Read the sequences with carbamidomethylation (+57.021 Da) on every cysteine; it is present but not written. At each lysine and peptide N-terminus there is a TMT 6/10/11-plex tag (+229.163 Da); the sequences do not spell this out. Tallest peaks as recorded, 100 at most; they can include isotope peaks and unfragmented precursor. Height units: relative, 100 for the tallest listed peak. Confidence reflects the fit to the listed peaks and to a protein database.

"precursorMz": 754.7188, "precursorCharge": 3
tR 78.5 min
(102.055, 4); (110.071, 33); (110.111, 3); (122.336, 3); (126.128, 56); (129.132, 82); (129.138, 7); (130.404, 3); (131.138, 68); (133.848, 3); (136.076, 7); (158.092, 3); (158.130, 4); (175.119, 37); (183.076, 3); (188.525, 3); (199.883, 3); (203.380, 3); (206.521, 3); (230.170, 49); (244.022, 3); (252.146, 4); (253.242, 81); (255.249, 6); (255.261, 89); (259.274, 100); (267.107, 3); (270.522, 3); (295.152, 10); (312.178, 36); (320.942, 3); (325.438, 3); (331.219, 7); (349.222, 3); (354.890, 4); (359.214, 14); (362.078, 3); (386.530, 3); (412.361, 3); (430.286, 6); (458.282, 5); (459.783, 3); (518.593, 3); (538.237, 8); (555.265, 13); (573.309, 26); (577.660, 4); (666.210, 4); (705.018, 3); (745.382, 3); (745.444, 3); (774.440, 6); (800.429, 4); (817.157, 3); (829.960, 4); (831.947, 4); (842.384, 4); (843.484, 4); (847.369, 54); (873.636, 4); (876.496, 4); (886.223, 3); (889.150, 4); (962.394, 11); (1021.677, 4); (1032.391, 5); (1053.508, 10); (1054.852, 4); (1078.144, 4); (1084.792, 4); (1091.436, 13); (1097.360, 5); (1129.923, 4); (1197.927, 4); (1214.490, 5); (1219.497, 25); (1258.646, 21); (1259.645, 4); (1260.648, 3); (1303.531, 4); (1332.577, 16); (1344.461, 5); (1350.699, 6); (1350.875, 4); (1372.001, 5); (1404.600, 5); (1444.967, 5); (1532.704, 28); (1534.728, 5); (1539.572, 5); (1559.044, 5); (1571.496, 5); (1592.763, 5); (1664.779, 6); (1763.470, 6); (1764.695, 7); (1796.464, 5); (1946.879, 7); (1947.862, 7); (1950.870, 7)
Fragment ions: 102.055: E immonium, 110.071: H immonium, 126.128: reporter, 129.132: reporter, 129.138: reporter, 131.138: reporter, 136.076: Y immonium, 158.092: y1-NH3, 175.119: y1, 230.170: whole tag, 295.152: y2-NH3, 312.178: y2, 331.219: a1, 359.214: b1, 430.286: a2, 458.282: b2, 538.237: y4-NH3, 555.265: y4, 573.309: b3, 847.369: y6, 962.394: y7, 1091.436: y8, 1219.497: y9, 1332.577: y10
Top hit: EVDKIQEDYENEHR
Confidence: near certain
Modified residues: only the fixed ones
Precursor error: +0.7 ppm
Backbone bonds with an ion: 11 of 13
Protein: Tropomyosin (MGAL_10B038529, A0A8B6F9D9)
Residues: 252-265
Neutral mass: 2261.135 Da
Order not shown by the fragments: Y9-E10, N11-E12

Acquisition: Taxonomy: Mytilus galloprovincialis. Recorded for this sample: run type: fraction series; material: gills; mixed conditions: control, solvent control (acetone) and TDCPP 10 µg/L at 7 and 28 days; extract: high pH reversed-phase peptide fraction; fraction: fraction 1. The protein sample was treated with trypsin for digestion. Data were collected on LTQ Orbitrap Elite.